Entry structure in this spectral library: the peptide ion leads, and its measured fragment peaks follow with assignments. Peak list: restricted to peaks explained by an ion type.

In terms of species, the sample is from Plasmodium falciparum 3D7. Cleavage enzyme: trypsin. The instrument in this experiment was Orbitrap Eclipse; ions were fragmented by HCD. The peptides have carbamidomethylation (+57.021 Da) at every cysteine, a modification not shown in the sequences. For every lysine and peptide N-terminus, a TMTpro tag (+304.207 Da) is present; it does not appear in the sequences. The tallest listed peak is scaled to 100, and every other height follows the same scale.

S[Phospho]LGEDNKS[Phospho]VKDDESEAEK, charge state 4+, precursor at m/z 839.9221
<peaks>
305.215,62% intact tag
451.321,75% y1
487.320,28% b2-H3PO4
544.342,13% b3-H3PO4
562.353,15% y2-H2O
580.363,39% y2
651.401,57% y3
673.385,31% b4-H3PO4
780.439,13% y4
788.413,100% b5-H3PO4
815.428,41% parent-H3PO4++++
815.680,38% parent-H3PO4++++ 13C
829.942,18% y9++
830.451,22% y9++ 13C
867.475,40% y5
913.987,13% y11-H3PO4++
978.508,20% y6-H2O
996.521,62% y6
1111.546,36% y7
1226.575,18% y8
1434.234,13% y17-H2O++
</peaks>
Confidence in the match: 99%

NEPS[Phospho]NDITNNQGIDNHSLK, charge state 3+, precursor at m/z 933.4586
<peaks>
110.071,25% imm H
216.098,4% internal TN
225.098,5% internal HS
229.093,5% internal NN
252.109,7% internal NH
305.214,24% intact tag
330.141,5% internal TNN
367.136,4% internal DNH
385.745,5% y4-H2O++
391.263,8% a1
394.751,5% y4++
419.257,43% b1
451.320,66% y1
520.305,23% a2
530.289,4% b2-H2O
548.300,100% b2
564.404,37% y2
594.338,7% y8++
633.423,5% y3-H2O
645.354,6% b3
649.855,5% y9-NH3++
651.436,57% y3
714.374,7% b4-H3PO4
788.495,20% y4
828.416,6% b5-H3PO4
885.514,5% y5-NH3
902.538,6% y5
943.443,36% b6-H3PO4
1000.547,4% y6-NH3
1017.564,19% y6
1056.525,14% b7-H3PO4
1187.670,11% y8
</peaks>
Confidence in the match: 90%
Other candidates: NEPSNDIT[Phospho]NNQGIDNHSLK - 5%